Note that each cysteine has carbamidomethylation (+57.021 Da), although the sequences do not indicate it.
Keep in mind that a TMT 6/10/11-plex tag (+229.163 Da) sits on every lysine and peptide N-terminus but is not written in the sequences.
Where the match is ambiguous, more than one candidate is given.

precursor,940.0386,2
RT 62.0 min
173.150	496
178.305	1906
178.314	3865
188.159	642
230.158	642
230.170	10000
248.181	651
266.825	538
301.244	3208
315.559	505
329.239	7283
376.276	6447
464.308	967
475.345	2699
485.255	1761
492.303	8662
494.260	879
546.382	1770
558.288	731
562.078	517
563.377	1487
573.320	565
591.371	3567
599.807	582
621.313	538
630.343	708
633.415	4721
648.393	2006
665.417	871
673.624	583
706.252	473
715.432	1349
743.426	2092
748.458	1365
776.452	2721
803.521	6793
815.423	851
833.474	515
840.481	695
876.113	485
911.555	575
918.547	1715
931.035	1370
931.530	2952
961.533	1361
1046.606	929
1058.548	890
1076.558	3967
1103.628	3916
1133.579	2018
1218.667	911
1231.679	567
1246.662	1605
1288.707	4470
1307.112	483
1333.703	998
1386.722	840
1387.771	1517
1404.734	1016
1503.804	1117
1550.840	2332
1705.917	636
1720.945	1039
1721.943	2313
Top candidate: VYVGQGQDGISAVK
Chance of being right: 99%
Alternative assignments: none in contention
Molecular formula: C78[13C]8H141N19[15N]2O25 | Calculated monoisotopic mass: 1878.0617 Da | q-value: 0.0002
Interpreted peaks:
173.150	496 <none>
178.305	1906 <none>
178.314	3865 <none>
188.159	642 <none>
230.158	642 <none>
230.170	10000 <whole tag>
248.181	651 <none>
266.825	538 <none>
301.244	3208 <a1>
315.559	505 <none>
329.239	7283 <b1>
376.276	6447 <y1>
464.308	967 <a2>
475.345	2699 <y2>
485.255	1761 <none>
492.303	8662 <b2>
494.260	879 <none>
546.382	1770 <y3>
558.288	731 <none>
562.078	517 <none>
563.377	1487 <a3>
573.320	565 <none>
591.371	3567 <b3>
599.807	582 <none>
621.313	538 <none>
630.343	708 <none>
633.415	4721 <y4>
648.393	2006 <b4>
665.417	871 <none>
673.624	583 <none>
706.252	473 <none>
715.432	1349 <none>
743.426	2092 <none>
748.458	1365 <a5>
776.452	2721 <b5>
803.521	6793 <y6>
815.423	851 <none>
833.474	515 <b6>
840.481	695 <none>
876.113	485 <none>
911.555	575 <none>
918.547	1715 <y7>
931.035	1370 <precursor-H2O++>
931.530	2952 <precursor-NH3++>
961.533	1361 <b7>
1046.606	929 <y8>
1058.548	890 <b8-H2O>
1076.558	3967 <b8>
1103.628	3916 <y9>
1133.579	2018 <b9>
1218.667	911 <a10>
1231.679	567 <y10>
1246.662	1605 <b10>
1288.707	4470 <y11>
1307.112	483 <none>
1333.703	998 <b11>
1386.722	840 <b12-H2O>
1387.771	1517 <y12>
1404.734	1016 <b12>
1503.804	1117 <b13>
1550.840	2332 <y13>
1705.917	636 <none>
1720.945	1039 <none>
1721.943	2313 <none>

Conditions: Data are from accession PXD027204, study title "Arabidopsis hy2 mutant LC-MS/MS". Biological source: Arabidopsis thaliana. The sample: strain: Col-4; material: seedlings; genotype: wild type; medium: half-strength Murashige and Skoog, 1% sucrose, agar; fraction: 5. Cleaved with trypsin. MS instrument: Orbitrap Fusion Lumos | fragmentation: HCD.